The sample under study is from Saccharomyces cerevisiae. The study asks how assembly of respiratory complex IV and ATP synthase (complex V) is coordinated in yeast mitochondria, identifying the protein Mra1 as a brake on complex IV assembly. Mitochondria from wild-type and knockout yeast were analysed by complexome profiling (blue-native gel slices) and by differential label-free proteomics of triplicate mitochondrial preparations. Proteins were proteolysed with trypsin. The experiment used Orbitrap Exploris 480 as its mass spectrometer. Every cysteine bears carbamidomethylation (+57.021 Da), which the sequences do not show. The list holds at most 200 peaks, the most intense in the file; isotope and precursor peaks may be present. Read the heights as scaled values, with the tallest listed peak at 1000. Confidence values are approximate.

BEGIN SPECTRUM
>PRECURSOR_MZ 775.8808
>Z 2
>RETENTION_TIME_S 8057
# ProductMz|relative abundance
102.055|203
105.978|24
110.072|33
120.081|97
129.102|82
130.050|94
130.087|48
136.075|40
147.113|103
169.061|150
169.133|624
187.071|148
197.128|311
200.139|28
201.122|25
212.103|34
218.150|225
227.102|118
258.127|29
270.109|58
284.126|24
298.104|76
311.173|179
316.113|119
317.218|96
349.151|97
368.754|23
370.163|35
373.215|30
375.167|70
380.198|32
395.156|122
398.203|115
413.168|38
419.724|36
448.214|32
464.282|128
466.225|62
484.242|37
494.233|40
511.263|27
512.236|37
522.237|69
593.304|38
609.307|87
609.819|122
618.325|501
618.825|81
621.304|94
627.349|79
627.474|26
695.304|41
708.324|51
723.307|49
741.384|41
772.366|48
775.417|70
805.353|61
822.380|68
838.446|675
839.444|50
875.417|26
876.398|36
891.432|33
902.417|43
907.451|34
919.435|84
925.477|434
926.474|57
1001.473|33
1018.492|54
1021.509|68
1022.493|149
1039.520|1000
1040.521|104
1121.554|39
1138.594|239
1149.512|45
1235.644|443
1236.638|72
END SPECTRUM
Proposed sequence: EGEPVNSPNYFVAK (prob. 99%)
Modified residues: none; Theoretical neutral mass: 1549.7413 Da; Share of listed intensity explained: 84%; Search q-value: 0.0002; Protein match: Cytochrome b-c1 complex subunit 1, mitochondrial (COR1, P07256); Organism: Saccharomyces cerevisiae; Neutral mass: 1549.747 Da; Cleavage: one end was not made by the enzyme; Stretches of unproven order: E1-G2
Ions assigned:
m/z 102.06: a1
m/z 120.08: Imm-F
m/z 129.10: y1-H2O
m/z 130.09: y1-NH3
m/z 136.08: Imm-Y
m/z 147.11: y1
m/z 169.06: b2-H2O
m/z 169.13: internal PV-CO
m/z 187.07: b2
m/z 197.13: internal PV
m/z 200.14: y2-H2O
m/z 201.12: y2-NH3
m/z 212.10: internal PN
m/z 218.15: y2
m/z 227.10: internal EP
m/z 284.13: internal GEP
m/z 298.10: b3-H2O
m/z 311.17: internal PVN
m/z 316.11: b3
m/z 317.22: y3
m/z 375.17: internal PNY
m/z 395.16: b4-H2O
m/z 398.20: internal PVNS
m/z 413.17: b4
m/z 419.72: y7^2
m/z 464.28: y4
m/z 484.24: a5
m/z 511.26: y9-H2O^2
m/z 512.24: b5
m/z 522.24: internal PNYF
m/z 609.82: y11-NH3^2
m/z 618.33: y11^2
m/z 618.83: y11^2 iso1
m/z 621.30: internal PNYFV
m/z 627.35: y5
m/z 695.30: b7-H2O
m/z 741.38: y6
m/z 838.45: y7
m/z 839.44: y7 iso1
m/z 925.48: y8
m/z 926.47: y8 iso1
m/z 1021.51: y9-H2O
m/z 1022.49: y9-NH3
m/z 1039.52: y9
m/z 1040.52: y9 iso1
m/z 1121.55: y10-NH3
m/z 1138.59: y10
m/z 1235.64: y11
m/z 1236.64: y11 iso1